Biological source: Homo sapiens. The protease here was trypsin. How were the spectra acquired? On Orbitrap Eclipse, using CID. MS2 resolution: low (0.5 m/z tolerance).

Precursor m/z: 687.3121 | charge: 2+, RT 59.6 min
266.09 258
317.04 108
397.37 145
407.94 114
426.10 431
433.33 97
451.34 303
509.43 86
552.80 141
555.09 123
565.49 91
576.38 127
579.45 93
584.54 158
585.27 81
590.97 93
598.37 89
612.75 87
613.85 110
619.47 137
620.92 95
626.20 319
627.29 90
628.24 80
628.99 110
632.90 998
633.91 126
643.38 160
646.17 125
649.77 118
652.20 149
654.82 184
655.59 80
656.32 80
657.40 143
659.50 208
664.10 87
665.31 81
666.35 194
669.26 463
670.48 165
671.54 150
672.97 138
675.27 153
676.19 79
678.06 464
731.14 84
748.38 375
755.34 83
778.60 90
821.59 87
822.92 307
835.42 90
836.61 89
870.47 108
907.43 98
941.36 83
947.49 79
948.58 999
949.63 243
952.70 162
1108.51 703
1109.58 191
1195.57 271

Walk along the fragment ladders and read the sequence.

The 2+ precursor ion, m/z 687.3121, has neutral mass 1372.610 Da.

Starting from water plus a proton (19.018), the y series reads from the C-terminus:
y2 266.09: +247.07 = a gap, perhaps C(+57.02) + S
y3 426.10: +160.01 = C(+57.02)
y5 626.20: +200.10 = a gap, perhaps A + E, or L/I + S, or T + V
y6 755.34: +129.14 = E
y7 941.36: +186.02 = W
Taking the last y ion from MH+ leaves 432.26 = Q with the terminal +304.21

b ions, from the N-terminus, starting at a proton (1.007):
b1 433.33: +432.32 = Q with the terminal +304.21
b2 619.47: +186.14 = W
b3 748.38: +128.91 = E
b4 835.42: +87.04 = S
b5 948.58: +113.16 = L/I
b6 1108.51: +159.93 = C(+57.02)
b7 1195.57: +87.06 = S
Delta mass, final b ion to full peptide (MH+ minus water): 160.04 = C(+57.02)

The match is (tmtpro)-QWESLC(cam)SC(cam) (calculated mass 1372.608 Da). The steps do not tell L from I, so the letters chosen there are not shown by the ladders.

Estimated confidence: 0.99
Peaks accounted for:
- y2, 266.09
- y3, 426.10
- b1, 433.33
- b2, 619.47
- y5, 626.20
- y5 isotope, 627.29
- p-H2O++, 678.06
- b3, 748.38
- y6, 755.34
- b4, 835.42
- y7, 941.36
- b5, 948.58
- b5 isotope, 949.63
- b6, 1108.51
- b6 isotope, 1109.58
- b7, 1195.57